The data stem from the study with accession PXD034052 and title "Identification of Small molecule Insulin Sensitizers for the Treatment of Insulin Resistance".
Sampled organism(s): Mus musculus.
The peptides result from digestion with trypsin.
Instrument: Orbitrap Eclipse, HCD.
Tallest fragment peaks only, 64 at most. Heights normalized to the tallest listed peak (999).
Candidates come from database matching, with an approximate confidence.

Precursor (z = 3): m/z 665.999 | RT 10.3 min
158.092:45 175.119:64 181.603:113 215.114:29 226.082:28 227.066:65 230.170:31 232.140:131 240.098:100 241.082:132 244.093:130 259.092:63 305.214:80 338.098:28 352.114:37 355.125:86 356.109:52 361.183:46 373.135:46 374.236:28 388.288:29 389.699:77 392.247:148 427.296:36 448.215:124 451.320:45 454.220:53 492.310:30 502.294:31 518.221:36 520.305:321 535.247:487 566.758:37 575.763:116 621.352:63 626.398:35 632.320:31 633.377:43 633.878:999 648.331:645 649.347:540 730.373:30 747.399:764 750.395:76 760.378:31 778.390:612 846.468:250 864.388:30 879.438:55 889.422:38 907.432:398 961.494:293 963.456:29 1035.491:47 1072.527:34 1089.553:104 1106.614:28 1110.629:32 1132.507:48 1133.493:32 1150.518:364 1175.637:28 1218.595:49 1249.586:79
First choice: [+304.2071]-SQEEEQDVVLSSEGR - 99%
Mods: a TMTpro tag on the N-terminus; Chemical formula: C75[13C]7H135N21[15N]2O34; Calculated mass: 1994.9717 Da; Bonds covered: 14 of 14; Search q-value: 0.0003; Protein: G patch domain-containing protein 8 (Gpatch8, A2A6A1); Location: 610-624; Taxon: Mus musculus
Marked peaks:
  175.12 y1+
  232.14 y2+
  361.18 y3+
  448.22 y4+
  535.25 y5+
  648.33 y6+
  747.40 y7+
  846.47 y8+
  961.49 y9+
  1089.55 y10+
  1218.60 y11+
  392.25 b1+
  520.31 b2+
  649.35 b3+
  778.39 b4+
  907.43 b5+
  1035.49 b6+
  1150.52 b7+
  1249.59 b8+
  158.09 y1-NH3+
  215.11 y2-NH3+
  518.22 y5-NH3+
  730.37 y7-NH3+
  1072.53 y10-NH3+
  502.29 b2-H2O+
  632.32 b3-NH3+
  760.38 b4-H2O+
  889.42 b5-H2O+
  1132.51 b7-H2O+
  1133.49 b7-NH3+
  492.31 a2+
  621.35 a3+
  750.40 a4+
  879.44 a5+
  241.08 internal EE-H2O
  244.09 internal QD
  259.09 internal EE
  355.13 internal EQD-H2O
  373.14 internal EQD
  305.21 tag ion